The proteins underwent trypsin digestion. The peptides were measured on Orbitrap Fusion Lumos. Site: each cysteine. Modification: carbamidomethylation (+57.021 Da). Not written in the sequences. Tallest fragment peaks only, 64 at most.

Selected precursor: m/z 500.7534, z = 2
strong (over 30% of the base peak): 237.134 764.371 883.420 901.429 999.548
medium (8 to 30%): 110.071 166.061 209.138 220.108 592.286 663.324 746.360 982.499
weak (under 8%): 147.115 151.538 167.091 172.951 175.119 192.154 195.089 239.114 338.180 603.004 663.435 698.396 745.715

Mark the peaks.
- y1+, 175.119
- y5+, 592.286
- y6+, 663.324
- y7+, 764.371
- y8+, 901.429
- b2+, 237.134
- b3+, 338.180
- y7-H2O+, 746.360
- y8-H2O+, 883.420
- a2+, 209.138
- internal HT, 239.114
- immonium H, 110.071

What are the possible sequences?
#1 VHTAMQTGR - 0.99

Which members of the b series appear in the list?
b2 and b3.

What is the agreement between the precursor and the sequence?
Calc. m/z 500.7533, error +0.2 ppm.